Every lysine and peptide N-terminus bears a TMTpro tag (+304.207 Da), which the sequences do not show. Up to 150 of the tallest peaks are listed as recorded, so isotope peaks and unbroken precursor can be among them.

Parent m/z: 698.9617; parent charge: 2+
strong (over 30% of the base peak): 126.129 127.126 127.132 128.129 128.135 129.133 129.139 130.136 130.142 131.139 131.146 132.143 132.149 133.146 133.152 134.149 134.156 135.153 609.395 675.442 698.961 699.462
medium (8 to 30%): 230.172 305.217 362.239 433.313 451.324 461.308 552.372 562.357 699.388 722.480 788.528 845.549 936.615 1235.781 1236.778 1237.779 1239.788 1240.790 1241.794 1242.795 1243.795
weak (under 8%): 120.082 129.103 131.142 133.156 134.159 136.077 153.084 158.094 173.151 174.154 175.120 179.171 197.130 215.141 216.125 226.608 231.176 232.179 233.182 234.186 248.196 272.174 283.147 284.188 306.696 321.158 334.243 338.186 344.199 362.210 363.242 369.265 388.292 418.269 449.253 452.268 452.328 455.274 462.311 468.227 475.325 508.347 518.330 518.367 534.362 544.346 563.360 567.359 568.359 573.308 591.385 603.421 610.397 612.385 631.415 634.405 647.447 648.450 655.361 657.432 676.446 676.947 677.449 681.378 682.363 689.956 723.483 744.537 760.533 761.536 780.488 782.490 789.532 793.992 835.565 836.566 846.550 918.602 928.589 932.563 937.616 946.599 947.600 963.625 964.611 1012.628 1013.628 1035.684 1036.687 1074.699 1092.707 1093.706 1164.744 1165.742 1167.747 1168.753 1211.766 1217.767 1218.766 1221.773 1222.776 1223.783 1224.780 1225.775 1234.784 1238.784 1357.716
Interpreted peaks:
- 451.324: y1
- 552.372: y2
- 609.395: y3
- 722.480: y4
- 835.565: y5
- 936.615: y6
- 1035.684: y7
- 362.239: b1
- 461.308: b2
- 562.357: b3
- 675.442: b4
- 788.528: b5
- 845.549: b6
- 946.599: b7
- 591.385: y3-18
- 918.602: y6-18
- 544.346: b3-18
- 657.432: b4-18
- 928.589: b7-18
- 334.243: a1
- 433.313: a2
- 534.362: a3
- 647.447: a4
- 760.533: a5
- 689.956: precursor-18^2
- 698.961: precursor^2
- 197.130: internal TL-18
- 215.141: internal TL
- 305.217: whole tag
- 126.129: reporter ion
- 127.126: reporter ion
- 127.132: reporter ion
- 128.129: reporter ion
- 128.135: reporter ion
- 129.133: reporter ion
- 129.139: reporter ion
- 130.136: reporter ion
- 130.142: reporter ion
- 131.139: reporter ion
- 131.142: reporter ion
- 131.146: reporter ion
- 132.143: reporter ion
- 132.149: reporter ion
- 133.146: reporter ion
- 133.152: reporter ion
- 133.156: reporter ion
- 134.149: reporter ion
- 134.156: reporter ion
- 134.159: reporter ion
- 135.153: reporter ion
- 363.242: b1 M+1
- 452.328: y1 M+1
- 462.311: b2 M+1
- 563.360: b3 M+1
- 610.397: y3 M+1
- 648.450: a4 M+1
- 676.446: b4 M+1
- 677.449: b4 M+2
- 699.462: precursor^2 M+1
- 723.483: y4 M+1
- 761.536: a5 M+1
- 789.532: b5 M+1
- 836.566: y5 M+1
- 846.550: b6 M+1
- 937.616: y6 M+1
- 947.600: b7 M+1
- 1036.687: y7 M+1
Best candidate: GVTLLGTK 0.99
Modified residues: only the fixed ones; Chemical formula: C51[13C]14H115N11[15N]4O17; Calculated mass: 1395.8946 Da; Error: +10.2 ppm; Share of listed intensity explained: 82%; Bond coverage: 7 of 7; From protein: Transmembrane protein 132E (Tmem132e, Q6IEE6); Protein positions: 341-348; Precursor neutral mass: 1395.909 Da; Residues the ladder does not order: none

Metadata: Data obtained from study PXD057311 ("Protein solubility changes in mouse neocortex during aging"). Biological source: Mus musculus. Neocortex tissue fractions run on short gels, in-gel trypsin digestion, TMT 18-plex labelling, pooling, basic pH reverse phase fractionation, nano C18 LC-MS/MS (90 min gradient) in data-dependent HCD mode on an Orbitrap. Sample details: run type: fraction series; material: neocortex; fraction: basic pH fraction 30. The proteins had been digested by trypsin. Mass spectrometer Orbitrap Exploris 480, fragmentation HCD.